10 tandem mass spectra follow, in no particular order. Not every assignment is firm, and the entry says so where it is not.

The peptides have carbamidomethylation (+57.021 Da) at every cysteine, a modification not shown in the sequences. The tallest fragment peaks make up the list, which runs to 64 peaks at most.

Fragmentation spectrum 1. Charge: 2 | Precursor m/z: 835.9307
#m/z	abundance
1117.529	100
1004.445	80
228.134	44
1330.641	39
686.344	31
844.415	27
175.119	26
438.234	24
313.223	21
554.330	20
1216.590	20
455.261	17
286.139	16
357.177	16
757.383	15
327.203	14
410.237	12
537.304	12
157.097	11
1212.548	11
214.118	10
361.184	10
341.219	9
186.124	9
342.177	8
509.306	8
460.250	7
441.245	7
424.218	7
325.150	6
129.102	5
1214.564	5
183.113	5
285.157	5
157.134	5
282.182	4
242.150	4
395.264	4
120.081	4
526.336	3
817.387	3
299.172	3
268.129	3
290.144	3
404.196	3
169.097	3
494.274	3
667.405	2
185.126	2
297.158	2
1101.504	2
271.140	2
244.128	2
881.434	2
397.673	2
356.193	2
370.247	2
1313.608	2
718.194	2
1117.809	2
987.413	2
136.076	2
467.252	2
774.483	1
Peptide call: VGAINVICSAPEVADR (prob. 99%)
Protein's organism: Brachypodium distachyon | Order taken from the database: V1-G2, P11-E12
Fragment ions: a2 (129.102), b2 (157.097), int. AI-CO (157.134), int. AP (169.097), y1 (175.119), int. AI (185.126), int. NV-CO (186.124), int. NV (214.118), b3 (228.134), int. GAI (242.150), int. VAD (286.139), y2 (290.144), int. AIN (299.172), a4 (313.223), int. INV (327.203), b4 (341.219), int. GAIN (356.193), y3 (361.184), b5-NH3 (438.234), b5 (455.261), y4 (460.250), a6 (526.336), b6-NH3 (537.304), b6 (554.330), y6 (686.344), y7 (757.383), y8 (844.415), y9-NH3 (987.413), y9 (1004.445), y10 (1117.529), y11 (1216.590), y12-NH3 (1313.608), y12 (1330.641)

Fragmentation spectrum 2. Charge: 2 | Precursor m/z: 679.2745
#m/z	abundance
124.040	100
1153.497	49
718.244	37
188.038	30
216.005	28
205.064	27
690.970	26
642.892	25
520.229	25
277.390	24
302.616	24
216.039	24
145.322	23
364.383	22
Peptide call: GM[+15.9949]GGGGGGGSFDSGNK (prob. 60%)
Fragment ions: b2 (205.064), y5 (520.229), y14 (1153.497)

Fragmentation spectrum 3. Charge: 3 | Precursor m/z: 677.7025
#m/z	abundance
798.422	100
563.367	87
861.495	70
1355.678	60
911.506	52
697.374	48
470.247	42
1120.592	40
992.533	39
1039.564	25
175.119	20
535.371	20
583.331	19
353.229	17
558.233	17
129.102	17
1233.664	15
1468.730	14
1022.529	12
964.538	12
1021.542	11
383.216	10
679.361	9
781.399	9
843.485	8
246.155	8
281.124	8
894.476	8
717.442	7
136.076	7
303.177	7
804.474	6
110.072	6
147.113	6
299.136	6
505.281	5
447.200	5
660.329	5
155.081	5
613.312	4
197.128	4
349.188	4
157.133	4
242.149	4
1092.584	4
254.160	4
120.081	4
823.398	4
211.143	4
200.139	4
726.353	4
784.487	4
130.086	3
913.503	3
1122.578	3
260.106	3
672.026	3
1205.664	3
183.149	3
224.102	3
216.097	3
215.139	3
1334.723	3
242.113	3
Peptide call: RPVPIPGSGMQLTNISHAR (prob. 99%)
Protein's organism: Brachypodium distachyon | Order taken from the database: R1-P2, P4-I5, P6-G7
Fragment ions: H immonium (110.072), int. PG (155.081), y1 (175.119), int. PI-CO (183.149), int. PV (197.128), int. PI (211.143), int. LT (215.139), int. TN (216.097), int. PGS-H2O (224.102), int. PGS (242.113), int. QL (242.149), y2 (246.155), b2 (254.160), int. MQ (260.106), int. PGSG (299.136), y6 2+ (349.188), b3 (353.229), y3 (383.216), y4 (470.247), a5 (535.371), int. PGSGMQ (558.233), b5 (563.367), y5 (583.331), precursor-NH3 3+ (672.026), y6-H2O (679.361), y6 (697.374), b7 (717.442), y14-NH3 2+ (726.353), y7-NH3 (781.399), y7 (798.422), b8 (804.474), b9-H2O (843.485), b9 (861.495), y8-NH3 (894.476), y8 (911.506), a10 (964.538), b10 (992.533), y9-NH3 (1022.529), y9 (1039.564), b11 (1120.592), b13 (1334.723), y14 (1468.730)

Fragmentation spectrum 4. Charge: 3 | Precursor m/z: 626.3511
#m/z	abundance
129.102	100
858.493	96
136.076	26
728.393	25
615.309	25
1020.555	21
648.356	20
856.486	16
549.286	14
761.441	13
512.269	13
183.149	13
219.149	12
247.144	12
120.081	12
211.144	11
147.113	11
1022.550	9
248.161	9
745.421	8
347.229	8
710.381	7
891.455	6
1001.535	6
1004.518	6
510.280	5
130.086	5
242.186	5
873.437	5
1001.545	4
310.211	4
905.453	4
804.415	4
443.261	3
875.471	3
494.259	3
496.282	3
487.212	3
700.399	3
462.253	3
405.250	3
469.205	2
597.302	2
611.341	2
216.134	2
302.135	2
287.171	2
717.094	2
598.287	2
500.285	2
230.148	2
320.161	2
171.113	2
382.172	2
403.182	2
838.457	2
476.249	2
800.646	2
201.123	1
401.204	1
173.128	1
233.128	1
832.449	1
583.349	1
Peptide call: KSGGLGDLKYPLVSDVTK (prob. 99%)
Protein's organism: Brachypodium distachyon | Order taken from the database: K1-S2, G3-L5
Fragment ions: y1-H2O (129.102), y1-NH3 (130.086), Y immonium (136.076), y1 (147.113), int. GL (171.113), int. VT-CO (173.128), int. PL-CO (183.149), int. VT (201.123), int. PL (211.144), b2 (216.134), y2-H2O (230.148), int. LK (242.186), y2 (248.161), int. VSD (302.135), int. PLV (310.211), y3 (347.229), int. VSDV (401.204), int. SDVT (403.182), int. LKY (405.250), b5 (443.261), y4 (462.253), b6 (500.285), b10 2+ (510.280), int. PLVSD (512.269), y5 (549.286), b7-H2O (597.302), b7-NH3 (598.287), int. PLVSDV (611.341), b7 (615.309), y6 (648.356), a8 (700.399), b8-H2O (710.381), b8 (728.393), y7 (761.441), b9 (856.486), y8 (858.493), b10-H2O (1001.545)

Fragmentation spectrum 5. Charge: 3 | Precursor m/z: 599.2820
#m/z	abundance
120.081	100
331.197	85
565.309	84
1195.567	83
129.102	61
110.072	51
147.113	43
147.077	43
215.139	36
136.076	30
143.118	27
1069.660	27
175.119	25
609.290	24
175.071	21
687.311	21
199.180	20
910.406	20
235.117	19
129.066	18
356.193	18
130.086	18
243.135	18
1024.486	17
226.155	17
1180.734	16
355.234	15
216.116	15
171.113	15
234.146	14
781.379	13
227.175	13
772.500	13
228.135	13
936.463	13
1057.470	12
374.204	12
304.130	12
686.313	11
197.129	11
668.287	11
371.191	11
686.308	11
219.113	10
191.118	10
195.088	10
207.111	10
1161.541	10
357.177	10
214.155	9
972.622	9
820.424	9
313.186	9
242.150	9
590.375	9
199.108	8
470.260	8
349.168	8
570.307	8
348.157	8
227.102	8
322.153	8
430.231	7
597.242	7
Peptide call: SSFAELHTGWDPHPSK (prob. 90%)
Protein's organism: Brachypodium distachyon | Order taken from the database: F3-L6, T8-D11, P12-H13
Fragment ions: H immonium (110.072), F immonium (120.081), y1-H2O (129.102), y1-NH3 (130.086), a2 (147.077), y1 (147.113), b2 (175.071), y2 (234.146), b3-H2O (304.130), y3-H2O (313.186), int. HPS (322.153), y3 (331.197), int. FAE (348.157), y5 (565.309), y9 (1024.486), y10 (1161.541)

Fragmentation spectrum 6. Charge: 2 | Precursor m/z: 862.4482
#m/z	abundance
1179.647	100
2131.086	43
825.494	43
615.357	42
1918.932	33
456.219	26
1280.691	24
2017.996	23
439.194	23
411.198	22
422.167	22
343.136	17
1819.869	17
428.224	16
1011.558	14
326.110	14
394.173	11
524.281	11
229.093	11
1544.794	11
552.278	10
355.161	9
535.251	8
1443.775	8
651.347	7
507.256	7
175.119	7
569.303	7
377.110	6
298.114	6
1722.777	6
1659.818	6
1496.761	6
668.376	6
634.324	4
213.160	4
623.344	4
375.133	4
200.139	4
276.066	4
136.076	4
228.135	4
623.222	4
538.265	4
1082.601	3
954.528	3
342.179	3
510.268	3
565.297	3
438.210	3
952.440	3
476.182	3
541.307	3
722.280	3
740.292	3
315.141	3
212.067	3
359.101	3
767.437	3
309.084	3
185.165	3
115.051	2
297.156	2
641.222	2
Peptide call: NLNNLVHLDLKDCR (prob. 90%)
Protein's organism: Brachypodium distachyon | Order taken from the database: N1-L2, H7-C13
Fragment ions: y1 (175.119), a2 (200.139), b2 (228.135), b3 (342.179), a4 (428.224), b4-H2O (438.210), b4-NH3 (439.194), b4 (456.219), a5 (541.307), b5-NH3 (552.278), b10-NH3 2+ (565.297), b5 (569.303), b6-NH3 (651.347), b6 (668.376), y12 (1496.761)

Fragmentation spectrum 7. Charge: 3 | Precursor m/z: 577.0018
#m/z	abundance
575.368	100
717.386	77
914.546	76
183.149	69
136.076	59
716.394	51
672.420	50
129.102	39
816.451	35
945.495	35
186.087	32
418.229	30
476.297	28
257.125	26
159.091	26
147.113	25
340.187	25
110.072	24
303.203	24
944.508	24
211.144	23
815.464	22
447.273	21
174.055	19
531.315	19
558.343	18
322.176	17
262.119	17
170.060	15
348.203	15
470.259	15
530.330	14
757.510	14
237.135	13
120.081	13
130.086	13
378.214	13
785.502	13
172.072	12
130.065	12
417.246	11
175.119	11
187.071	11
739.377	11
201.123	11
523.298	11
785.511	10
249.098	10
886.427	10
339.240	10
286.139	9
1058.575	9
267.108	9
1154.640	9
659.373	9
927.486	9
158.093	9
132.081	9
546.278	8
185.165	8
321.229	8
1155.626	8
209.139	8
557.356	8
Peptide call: KPIHVPIEVGEINGVK (prob. 90%)
Protein's organism: Brachypodium distachyon | Order taken from the database: K1-I3, G14-V15
Fragment ions: H immonium (110.072), y1-H2O (129.102), y1-NH3 (130.086), y1 (147.113), int. EVG (286.139), y3 (303.203), b3-H2O (321.229), int. PIE-H2O (322.176), b3 (339.240), int. PIE (340.187), int. PIH (348.203), y4 (417.246), int. PIHV (447.273), b4 (476.297), y5 (530.330), b5-H2O (557.356), b5-NH3 (558.343), b5 (575.368), y6 (659.373), b6 (672.420), y7 (716.394), a7 (757.510), b7 (785.502), y8 (815.464), b8 (914.546), y9-NH3 (927.486), y9 (944.508), y11 (1154.640)

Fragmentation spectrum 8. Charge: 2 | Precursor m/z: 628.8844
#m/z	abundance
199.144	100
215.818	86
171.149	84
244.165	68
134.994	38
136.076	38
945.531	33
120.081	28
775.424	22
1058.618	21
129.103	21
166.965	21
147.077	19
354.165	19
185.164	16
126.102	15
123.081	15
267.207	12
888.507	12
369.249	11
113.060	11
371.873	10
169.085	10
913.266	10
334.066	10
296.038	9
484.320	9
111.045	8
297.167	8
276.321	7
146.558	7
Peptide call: VVIGLFGEVVPK (prob. 90%)
Protein's organism: Brachypodium distachyon | Order taken from the database: F6-V10, P11-K12
Fragment ions: F immonium (120.081), y1-H2O (129.103), a2 (171.149), b2 (199.144), y2 (244.165), b4 (369.249), y7 (775.424), y8 (888.507), y9 (945.531), y10 (1058.618)

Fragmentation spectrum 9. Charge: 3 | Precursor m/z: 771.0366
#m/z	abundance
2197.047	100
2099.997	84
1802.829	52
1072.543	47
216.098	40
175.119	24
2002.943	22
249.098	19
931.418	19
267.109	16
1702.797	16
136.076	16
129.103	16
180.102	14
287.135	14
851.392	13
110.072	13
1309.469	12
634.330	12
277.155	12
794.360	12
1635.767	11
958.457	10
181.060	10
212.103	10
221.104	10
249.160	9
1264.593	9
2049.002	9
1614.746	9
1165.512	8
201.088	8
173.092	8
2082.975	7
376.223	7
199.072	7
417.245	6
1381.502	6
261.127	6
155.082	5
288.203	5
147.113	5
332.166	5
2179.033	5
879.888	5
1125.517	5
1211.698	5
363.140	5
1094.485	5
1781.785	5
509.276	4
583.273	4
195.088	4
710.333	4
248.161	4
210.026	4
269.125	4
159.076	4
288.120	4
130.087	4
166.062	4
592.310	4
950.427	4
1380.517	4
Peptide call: GGPPSLTSANANGDAPSERDIER (prob. 90%)
Protein's organism: Brachypodium distachyon | Order taken from the database: A9-D14, A15-D20, I21-E22
Fragment ions: int. GP (155.082), int. SA (159.076), y1 (175.119), b3 (212.103), y2-NH3 (287.135), y3 (417.245), b6 (509.276), b7-H2O (592.310), y16 2+ (851.392), y18 2+ (958.457), y9 (1072.543), y15 (1614.746), y17 (1802.829), y19 (2002.943), y20-NH3 (2082.975), y20 (2099.997), y21-H2O (2179.033), y21 (2197.047)

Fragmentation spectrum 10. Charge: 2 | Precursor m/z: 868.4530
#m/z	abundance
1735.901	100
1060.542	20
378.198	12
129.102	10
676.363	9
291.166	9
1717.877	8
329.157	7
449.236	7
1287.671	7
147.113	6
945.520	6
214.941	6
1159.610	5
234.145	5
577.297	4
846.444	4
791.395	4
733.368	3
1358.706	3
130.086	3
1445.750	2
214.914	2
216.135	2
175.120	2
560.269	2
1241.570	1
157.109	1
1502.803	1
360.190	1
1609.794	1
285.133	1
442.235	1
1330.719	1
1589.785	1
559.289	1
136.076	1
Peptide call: RGDLYQLVDVQASGSK (prob. 99%)
Protein's organism: Brachypodium distachyon | Order taken from the database: R1-D3, L4-Q6
Fragment ions: y1-H2O (129.102), y1-NH3 (130.086), Y immonium (136.076), y1 (147.113), y2-H2O (216.135), y2 (234.145), y3 (291.166), b3 (329.157), y4-H2O (360.190), y4 (378.198), y5 (449.236), y6-H2O (559.289), y6-NH3 (560.269), y6 (577.297), y7 (676.363), b6 (733.368), y8 (791.395), b7 (846.444), b8 (945.520), b9 (1060.542), b10 (1159.610), b11 (1287.671), a12 (1330.719), b12 (1358.706), b13 (1445.750), b15 (1589.785), precursor (1735.901)

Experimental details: The sample derives from Brachypodium distachyon. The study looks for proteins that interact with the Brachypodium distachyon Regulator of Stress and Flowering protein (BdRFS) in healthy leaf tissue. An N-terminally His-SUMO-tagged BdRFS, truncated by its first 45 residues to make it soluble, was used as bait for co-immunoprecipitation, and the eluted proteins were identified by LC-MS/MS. Co-IP eluates run briefly on 12.5% SDS-PAGE, excised as single band, reduced, alkylated, in-gel trypsin digested; nanoLC on C18 PepMap 25 cm, 30 min gradient; Q Exactive HF-X top-15 DDA with HCD. Protease for the digest: trypsin. Note that fragments of known charge are reported as if singly charged.